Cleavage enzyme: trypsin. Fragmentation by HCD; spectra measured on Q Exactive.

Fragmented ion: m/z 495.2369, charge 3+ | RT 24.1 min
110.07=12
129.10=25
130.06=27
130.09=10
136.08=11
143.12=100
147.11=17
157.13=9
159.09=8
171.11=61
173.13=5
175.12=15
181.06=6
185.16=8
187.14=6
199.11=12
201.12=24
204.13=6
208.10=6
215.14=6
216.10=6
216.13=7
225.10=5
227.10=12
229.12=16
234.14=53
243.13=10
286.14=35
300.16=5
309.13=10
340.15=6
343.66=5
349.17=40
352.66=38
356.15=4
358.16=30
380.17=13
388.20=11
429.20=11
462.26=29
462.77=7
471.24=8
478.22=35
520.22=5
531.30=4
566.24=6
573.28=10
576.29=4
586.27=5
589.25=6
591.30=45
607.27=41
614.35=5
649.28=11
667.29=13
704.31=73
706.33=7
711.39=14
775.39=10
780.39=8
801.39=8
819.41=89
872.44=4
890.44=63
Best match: GNHAWTLPEESSR
Posterior probability: 99%
Modifications: none
Chemical formula: C63H94N20O22
Calculated mass: 1482.6852 Da
Precursor error: +2.5 ppm
Matched intensity: 24%
Backbone bonds with an ion: 8 of 12
Precursor neutral mass: 1482.689 Da
Order not shown by the fragments: G1-H3, E10-S12
What each peak is: y1 175.12, y4 478.22, y5 607.27, y6 704.31, y6^2 352.66, b3 309.13, b4 380.17, b5 566.24, b6 667.29, b7 780.39, y5-H2O 589.25, y6-H2O^2 343.66, b6-H2O 649.28, Imm-H 110.07, Imm-W 159.09